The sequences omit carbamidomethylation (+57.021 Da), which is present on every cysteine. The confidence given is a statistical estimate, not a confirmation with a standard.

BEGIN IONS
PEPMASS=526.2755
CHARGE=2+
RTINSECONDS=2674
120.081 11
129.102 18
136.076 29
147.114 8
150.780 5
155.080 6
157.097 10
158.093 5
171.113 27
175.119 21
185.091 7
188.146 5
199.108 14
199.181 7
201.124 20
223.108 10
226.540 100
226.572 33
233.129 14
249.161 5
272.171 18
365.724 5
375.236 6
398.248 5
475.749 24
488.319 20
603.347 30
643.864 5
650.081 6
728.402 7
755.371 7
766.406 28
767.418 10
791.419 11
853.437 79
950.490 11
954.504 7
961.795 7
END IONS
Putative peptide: TPSYDLSIR
Certainty: firm, 99%
Other contenders: none close
Chemical formula: C46H74N12O16
Theoretical neutral mass: 1050.5346 Da
Observed mass: 1050.536 Da
Matched peaks:
136.076  immonium Y
157.097  internal-PS-CO
158.093  y1-NH3
171.113  a2
175.119  y1
185.091  internal-PS
199.108  b2
201.124  internal-LS
375.236  y3
475.749  y8(2+)
488.319  y4
603.347  y5
766.406  y6
853.437  y7
950.490  y8

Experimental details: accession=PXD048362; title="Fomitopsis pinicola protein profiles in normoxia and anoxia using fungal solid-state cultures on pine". Organism: Fomitopsis pinicola. The protease here was trypsin. MS instrument: Orbitrap Exploris 480.